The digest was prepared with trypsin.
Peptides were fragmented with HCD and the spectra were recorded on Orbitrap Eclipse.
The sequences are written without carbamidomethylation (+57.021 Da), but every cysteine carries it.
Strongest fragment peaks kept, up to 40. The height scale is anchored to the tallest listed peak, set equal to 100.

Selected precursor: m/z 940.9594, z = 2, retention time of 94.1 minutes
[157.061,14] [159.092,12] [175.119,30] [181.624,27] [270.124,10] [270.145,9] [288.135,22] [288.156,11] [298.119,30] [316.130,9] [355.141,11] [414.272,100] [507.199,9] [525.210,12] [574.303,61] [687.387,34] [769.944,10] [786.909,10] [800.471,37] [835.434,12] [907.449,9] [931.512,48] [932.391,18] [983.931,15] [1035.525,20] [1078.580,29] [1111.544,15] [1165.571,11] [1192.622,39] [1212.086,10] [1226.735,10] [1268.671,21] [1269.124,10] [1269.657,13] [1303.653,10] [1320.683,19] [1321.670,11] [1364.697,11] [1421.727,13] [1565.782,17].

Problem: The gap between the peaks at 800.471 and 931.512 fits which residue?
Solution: Taking the difference yields 131.041, in agreement with methionine (M), residue mass 131.040.

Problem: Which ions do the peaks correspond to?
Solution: 159.092 immonium W, 288.135 a2, 298.119 b2-H2O, 316.130 b2, 355.141 b3-H2O, 414.272 y4, 574.303 y5, 687.387 y6, 800.471 y7, 931.512 y8, 932.391 b8-H2O, 1078.580 y9, 1192.622 y10, 1303.653 y11-NH3, 1320.683 y11, 1421.727 y12, 1565.782 y14

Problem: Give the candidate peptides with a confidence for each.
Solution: EWGSTQNFMLLCPGLK
ID confidence: 99%

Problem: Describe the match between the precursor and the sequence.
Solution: The computed m/z is 940.9553; the error is therefore +4.3 ppm.

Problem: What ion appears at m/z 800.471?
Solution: The m/z 800.471 peak is y7, meaning the last 7 residues (LLCPGLK), charge 1+.

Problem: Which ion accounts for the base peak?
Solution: m/z 414.272 corresponds to y4, i.e. the last 4 residues (PGLK), charge 1+.

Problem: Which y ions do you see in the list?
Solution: y4, y5, y6, y7, y8, y9, y10, y11, y12 and y14.